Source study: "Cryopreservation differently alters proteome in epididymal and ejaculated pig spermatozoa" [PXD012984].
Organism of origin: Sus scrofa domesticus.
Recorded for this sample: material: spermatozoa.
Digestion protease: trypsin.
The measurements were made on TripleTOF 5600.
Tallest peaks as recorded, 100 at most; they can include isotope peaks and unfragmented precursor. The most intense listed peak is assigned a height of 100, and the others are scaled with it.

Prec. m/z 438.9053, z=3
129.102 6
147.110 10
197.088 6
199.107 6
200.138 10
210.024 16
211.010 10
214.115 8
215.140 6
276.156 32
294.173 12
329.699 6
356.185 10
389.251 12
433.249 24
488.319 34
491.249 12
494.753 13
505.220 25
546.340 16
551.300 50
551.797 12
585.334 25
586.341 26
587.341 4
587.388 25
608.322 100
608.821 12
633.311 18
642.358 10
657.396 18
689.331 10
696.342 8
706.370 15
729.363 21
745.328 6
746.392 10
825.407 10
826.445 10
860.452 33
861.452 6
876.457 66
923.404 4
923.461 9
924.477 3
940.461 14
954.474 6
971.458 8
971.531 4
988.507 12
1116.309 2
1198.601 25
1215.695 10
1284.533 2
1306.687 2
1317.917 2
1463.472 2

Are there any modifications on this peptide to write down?
No, none.

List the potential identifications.
- VNLQNLKNDEK [confident, 99%]

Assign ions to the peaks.
129.102	y(1)-H2O
147.110	y(1)
197.088	b(2)-NH3
214.115	b(2)
276.156	y(2)
494.753	y(8) 2+
505.220	y(4)
551.300	y(9) 2+
551.797	y(9) 2+ isotope
608.322	y(10) 2+
608.821	y(10) 2+ isotope
633.311	y(5)
729.363	y(6)-NH3
746.392	y(6)
860.452	y(7)
861.452	y(7) isotope
971.458	y(8)-NH3
988.507	y(8)
1198.601	y(10)-NH3

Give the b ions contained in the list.
b2.